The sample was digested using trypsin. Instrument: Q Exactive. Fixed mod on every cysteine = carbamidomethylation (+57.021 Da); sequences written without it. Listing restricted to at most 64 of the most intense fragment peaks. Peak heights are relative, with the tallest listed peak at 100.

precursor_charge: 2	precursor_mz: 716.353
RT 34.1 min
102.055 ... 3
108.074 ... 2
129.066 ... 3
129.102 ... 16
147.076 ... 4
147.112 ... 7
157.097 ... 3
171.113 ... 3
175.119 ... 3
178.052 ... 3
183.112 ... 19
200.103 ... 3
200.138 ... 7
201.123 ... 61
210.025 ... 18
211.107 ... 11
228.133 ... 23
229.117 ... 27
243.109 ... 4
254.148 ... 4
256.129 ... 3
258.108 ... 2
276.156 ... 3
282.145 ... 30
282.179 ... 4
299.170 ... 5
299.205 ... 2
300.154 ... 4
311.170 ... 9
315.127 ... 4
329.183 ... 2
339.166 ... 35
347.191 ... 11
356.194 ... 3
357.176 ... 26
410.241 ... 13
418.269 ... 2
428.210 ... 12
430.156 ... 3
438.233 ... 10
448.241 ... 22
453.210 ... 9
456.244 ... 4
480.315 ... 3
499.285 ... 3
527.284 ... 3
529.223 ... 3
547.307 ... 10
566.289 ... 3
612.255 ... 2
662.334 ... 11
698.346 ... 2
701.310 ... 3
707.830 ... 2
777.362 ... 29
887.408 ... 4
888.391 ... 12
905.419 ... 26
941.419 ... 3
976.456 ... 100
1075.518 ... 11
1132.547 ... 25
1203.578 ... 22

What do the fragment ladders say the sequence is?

The neutral mass is 1430.691 Da for the 2+ precursor at m/z 716.353.

y series (read from the C-terminus; start 19.018, water plus a proton):
y1 147.112: +128.094 = K
y2 276.156: +129.044 = E
y3 347.191: +71.035 = A
y4 448.241: +101.050 = T
y5 547.307: +99.066 = V
y6 662.334: +115.027 = D
y7 777.362: +115.028 = D
y8 905.419: +128.057 = Q
y9 976.456: +71.037 = A
y10 1075.518: +99.062 = V
y11 1132.547: +57.029 = G
y12 1203.578: +71.031 = A
MH+ exceeds the last y ion by 228.12, corresponding to perhaps D + L/I, or E + V (order unknown)

b ladder (N-terminus first), start = proton (1.007):
b2 229.117: +228.110 = perhaps D + L/I, or E + V, or M + P (order unknown)
b3 300.154: +71.037 = A
b4 357.176: +57.022 = G
b5 456.244: +99.068 = V
b6 527.284: +71.040 = A

Result: [228.110 Da]AGVAQDDVTAEK, incomplete where a mass is shown.

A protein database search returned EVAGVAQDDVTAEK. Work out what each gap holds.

228.110 = EV (calculated 228.111)
Peptide mass: 1430.689 Da (calculated).

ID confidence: secure, 99%
Labelled peaks:
976.46 y9+
201.12 a2+
339.17 b4-H2O+
282.15 b3-H2O+
777.36 y7+
229.12 b2+
357.18 b4+
905.42 y8+
1132.55 y11+
228.13 internal-VAG
1203.58 y12+
448.24 y4+
129.10 y1-H2O+
888.39 y8-NH3+
347.19 y3+
211.11 b2-H2O+
1075.52 y10+
662.33 y6+
438.23 b5-H2O+
547.31 y5+
453.21 y8++
147.11 y1+
299.17 internal-VAQ
456.24 b5+
887.41 y8-H2O+
315.13 internal-AQD
300.15 b3+
499.29 a6+
102.06 a1+
430.16 internal-AQDD
157.10 internal-GV
171.11 internal-VA
356.19 internal-GVAQ
276.16 y2+
200.10 internal-AQ
527.28 b6+
129.07 internal-AG
707.83 precursor-NH3++
329.18 y3-H2O+